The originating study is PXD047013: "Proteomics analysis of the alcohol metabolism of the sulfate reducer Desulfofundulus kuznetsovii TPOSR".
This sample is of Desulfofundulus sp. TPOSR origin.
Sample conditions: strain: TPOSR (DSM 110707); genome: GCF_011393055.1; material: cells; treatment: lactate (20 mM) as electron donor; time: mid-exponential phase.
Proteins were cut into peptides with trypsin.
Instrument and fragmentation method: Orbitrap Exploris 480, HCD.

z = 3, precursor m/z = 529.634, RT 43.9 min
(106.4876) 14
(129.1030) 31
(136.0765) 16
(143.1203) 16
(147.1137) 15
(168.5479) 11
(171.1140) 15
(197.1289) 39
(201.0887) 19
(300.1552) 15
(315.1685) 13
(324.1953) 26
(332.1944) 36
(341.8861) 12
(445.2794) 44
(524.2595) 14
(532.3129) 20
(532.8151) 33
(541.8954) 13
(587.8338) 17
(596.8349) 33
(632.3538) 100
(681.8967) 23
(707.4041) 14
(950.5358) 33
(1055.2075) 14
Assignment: [Gln->pyro-Glu]-QIVAELDKYVIGQK
Confidence: confident, 99%
Other possibilities: none in contention
Formula: C73H119N17O22
Calculated monoisotopic mass: 1585.8716 Da
Matched intensity: 77%
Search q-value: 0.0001
Protein match: ATP-dependent protease ATPase subunit HslU (hslU, A0A1M6EY39)
Protein positions: 8-21
Neutral mass: 1585.880 Da
Stretches of unproven order: Q1-V3, D7-V10, G12-Q13
Ions assigned:
147.1137: y1
332.1944: y3
445.2794: y4
950.5358: y8
532.3129: y9²⁺
596.8349: y10²⁺
632.3538: y11²⁺
324.1953: b3
129.1030: y1-H2O
315.1685: y3-NH3
587.8338: y10-H2O²⁺
197.1289: a2
143.1203: internal VA-CO
171.1140: internal VA
201.0887: internal AE
300.1552: internal VAE
136.0765: immonium Y